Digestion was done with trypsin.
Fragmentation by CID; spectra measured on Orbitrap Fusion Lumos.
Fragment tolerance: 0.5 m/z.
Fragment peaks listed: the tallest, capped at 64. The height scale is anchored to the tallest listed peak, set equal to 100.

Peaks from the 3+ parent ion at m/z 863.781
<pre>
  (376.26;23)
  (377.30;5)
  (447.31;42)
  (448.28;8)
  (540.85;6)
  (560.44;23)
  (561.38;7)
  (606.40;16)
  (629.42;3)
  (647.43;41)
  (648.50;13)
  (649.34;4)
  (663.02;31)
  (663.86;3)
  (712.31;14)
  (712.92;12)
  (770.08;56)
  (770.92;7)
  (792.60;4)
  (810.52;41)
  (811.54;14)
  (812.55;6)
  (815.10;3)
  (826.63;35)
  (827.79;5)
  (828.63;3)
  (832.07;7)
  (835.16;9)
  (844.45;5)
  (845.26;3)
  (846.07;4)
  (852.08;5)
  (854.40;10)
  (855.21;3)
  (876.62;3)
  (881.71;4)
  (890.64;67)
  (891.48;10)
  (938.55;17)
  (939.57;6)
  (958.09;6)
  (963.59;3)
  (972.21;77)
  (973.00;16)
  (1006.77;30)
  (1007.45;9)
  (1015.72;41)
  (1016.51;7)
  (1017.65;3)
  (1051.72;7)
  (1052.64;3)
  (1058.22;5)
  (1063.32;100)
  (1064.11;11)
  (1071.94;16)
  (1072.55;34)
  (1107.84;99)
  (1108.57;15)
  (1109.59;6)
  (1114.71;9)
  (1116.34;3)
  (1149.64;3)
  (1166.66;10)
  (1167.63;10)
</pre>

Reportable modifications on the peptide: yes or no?
Yes, it carries a TMT 6/10/11-plex tag on the N-terminus and a TMT 6/10/11-plex tag on K18.

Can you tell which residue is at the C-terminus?
It is lysine (K).

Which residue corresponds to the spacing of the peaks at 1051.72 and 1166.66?
The separation is 114.94, consistent with aspartate (D) at residue mass 115.03.

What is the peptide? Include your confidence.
{"(tmt)-EHENDPEMLVDLQYSLAK(tmt)": "99%"}

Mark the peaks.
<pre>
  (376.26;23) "y1"
  (377.30;5) "y1 M+1"
  (447.31;42) "y2"
  (448.28;8) "y2 M+1"
  (540.85;6) "b7++"
  (560.44;23) "y3"
  (561.38;7) "y3 M+1"
  (606.40;16) "b8++"
  (629.42;3) "y4-H2O"
  (647.43;41) "y4"
  (648.50;13) "y4 M+1"
  (649.34;4) "n/a"
  (663.02;31) "b9++"
  (663.86;3) "n/a"
  (712.31;14) "b10++"
  (712.92;12) "n/a"
  (770.08;56) "b11++"
  (770.92;7) "n/a"
  (792.60;4) "n/a"
  (810.52;41) "y5"
  (811.54;14) "y5 M+1"
  (812.55;6) "n/a"
  (815.10;3) "n/a"
  (826.63;35) "b12++"
  (827.79;5) "n/a"
  (828.63;3) "n/a"
  (832.07;7) "n/a"
  (835.16;9) "n/a"
  (844.45;5) "n/a"
  (845.26;3) "n/a"
  (846.07;4) "n/a"
  (852.08;5) "n/a"
  (854.40;10) "b5"
  (855.21;3) "b5 M+1"
  (876.62;3) "n/a"
  (881.71;4) "n/a"
  (890.64;67) "b13++"
  (891.48;10) "n/a"
  (938.55;17) "y6"
  (939.57;6) "y6 M+1"
  (958.09;6) "n/a"
  (963.59;3) "n/a"
  (972.21;77) "b14++"
  (973.00;16) "n/a"
  (1006.77;30) "n/a"
  (1007.45;9) "n/a"
  (1015.72;41) "b15++"
  (1016.51;7) "n/a"
  (1017.65;3) "n/a"
  (1051.72;7) "y7"
  (1052.64;3) "y7 M+1"
  (1058.22;5) "n/a"
  (1063.32;100) "n/a"
  (1064.11;11) "n/a"
  (1071.94;16) "b16++"
  (1072.55;34) "n/a"
  (1107.84;99) "b17++"
  (1108.57;15) "n/a"
  (1109.59;6) "n/a"
  (1114.71;9) "n/a"
  (1116.34;3) "n/a"
  (1149.64;3) "y8-NH3"
  (1166.66;10) "y8"
  (1167.63;10) "n/a"
</pre>

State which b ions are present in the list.
b5, b7, b8, b9, b10, b11, b12, b13, b14, b15, b16 and b17.